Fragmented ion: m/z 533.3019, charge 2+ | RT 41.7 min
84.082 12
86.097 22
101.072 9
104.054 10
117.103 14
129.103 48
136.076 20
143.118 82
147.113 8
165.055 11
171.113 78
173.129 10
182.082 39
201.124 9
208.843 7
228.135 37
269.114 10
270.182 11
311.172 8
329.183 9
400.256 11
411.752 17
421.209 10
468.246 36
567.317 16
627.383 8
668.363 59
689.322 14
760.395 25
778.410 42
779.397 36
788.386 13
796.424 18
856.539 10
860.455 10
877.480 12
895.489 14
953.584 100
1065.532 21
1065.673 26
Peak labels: 182.08 is y1 +Y, 269.11 is y2 +S, 468.25 is y4 +KA, 567.32 is y5 +V, 668.36 is y6 +T, 796.42 is y7 +Q, 895.49 is y8 +V, 171.11 is b2 +AV, 270.18 is b3 +V, 778.41 is y7-H2O, 779.40 is y7-NH3, 877.48 is y8-H2O, 143.12 is a2, 173.13 is int(TV-CO), 201.12 is int(TV), 228.14 is int(VQ), 311.17 is int(VQT-H2O), 329.18 is int(VQT), 400.26 is int(TVKA), 84.08 is K-NH3 immonium, 101.07 is Q immonium, 136.08 is Y immonium
ID: AVVQTVKASY (confidence 99%)
Formula: C48H80N12O15
Calculated monoisotopic mass: 1064.5866 Da
Precursor mass error: +2.5 ppm
Share of listed intensity explained: 61%
Bonds covered: 7 of 9
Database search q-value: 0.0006
Species: Homo sapiens
Stretches of unproven order: A1-V2, K7-A8

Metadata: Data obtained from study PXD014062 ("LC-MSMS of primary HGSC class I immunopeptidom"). Derived from Homo sapiens. Experimental condition: material: ovarian tumor tissue; clinical group: high-grade serous ovarian carcinoma; extract: MHC class I immunoprecipitated peptides (W6/32). No protease was used to prepare these peptides. The instrument was Q Exactive HF.